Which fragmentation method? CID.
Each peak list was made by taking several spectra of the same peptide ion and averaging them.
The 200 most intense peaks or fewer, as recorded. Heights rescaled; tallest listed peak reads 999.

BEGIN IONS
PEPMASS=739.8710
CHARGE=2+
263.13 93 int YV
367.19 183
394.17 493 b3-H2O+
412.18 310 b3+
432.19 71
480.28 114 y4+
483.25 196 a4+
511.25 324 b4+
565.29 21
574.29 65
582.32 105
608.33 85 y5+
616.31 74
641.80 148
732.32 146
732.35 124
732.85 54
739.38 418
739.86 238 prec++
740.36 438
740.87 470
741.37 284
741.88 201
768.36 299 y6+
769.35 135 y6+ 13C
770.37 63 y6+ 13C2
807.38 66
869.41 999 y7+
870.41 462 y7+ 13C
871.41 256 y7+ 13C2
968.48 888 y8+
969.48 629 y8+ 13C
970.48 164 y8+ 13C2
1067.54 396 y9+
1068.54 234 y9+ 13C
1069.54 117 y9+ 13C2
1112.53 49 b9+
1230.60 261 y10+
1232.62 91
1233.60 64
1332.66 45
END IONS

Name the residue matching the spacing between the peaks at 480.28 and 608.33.
Taking the difference yields 128.05, in agreement with glutamine (Q), residue mass 128.06.

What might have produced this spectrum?
FTYVVTC[Carbamidomethyl]QIYGK, secure